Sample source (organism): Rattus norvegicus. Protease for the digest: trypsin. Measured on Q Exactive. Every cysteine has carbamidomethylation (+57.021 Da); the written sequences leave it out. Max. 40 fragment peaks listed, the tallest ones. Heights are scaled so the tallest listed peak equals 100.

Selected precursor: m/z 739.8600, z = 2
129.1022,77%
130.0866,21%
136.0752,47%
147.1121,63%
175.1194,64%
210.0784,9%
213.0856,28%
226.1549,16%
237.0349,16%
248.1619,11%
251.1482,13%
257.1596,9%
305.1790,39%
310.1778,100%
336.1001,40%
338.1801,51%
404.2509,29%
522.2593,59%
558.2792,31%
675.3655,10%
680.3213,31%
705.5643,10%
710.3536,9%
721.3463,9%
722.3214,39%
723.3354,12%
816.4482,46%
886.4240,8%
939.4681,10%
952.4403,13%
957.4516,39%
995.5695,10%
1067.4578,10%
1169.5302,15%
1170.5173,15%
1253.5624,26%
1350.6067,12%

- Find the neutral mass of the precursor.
  It is 1477.705 Da, since (m/z − 1.00728) × 2 gives that value.

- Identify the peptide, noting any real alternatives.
  1. KPSVDNSASAPDYK [99%]

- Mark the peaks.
  129.1022 [y1-H2O] | 130.0866 [y1-NH3] | 136.0752 [imm. Y] | 147.1121 [y1] | 213.0856 [int. PD] | 226.1549 [b2] | 310.1778 [y2] | 522.2593 [y4] | 680.3213 [y6] | 710.3536 [b7-H2O] | 886.4240 [b9] | 939.4681 [b10-H2O] | 952.4403 [y9] | 957.4516 [b10] | 1067.4578 [y10] | 1169.5302 [b12] | 1253.5624 [y12] | 1350.6067 [y13]

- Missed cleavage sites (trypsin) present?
  Zero.

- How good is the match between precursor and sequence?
  The deviation from the calculated m/z of 739.8597 is +0.4 ppm.

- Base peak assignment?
  m/z: 310.1778 | Ion: y2 | Description: the last 2 residues (YK), charge 1+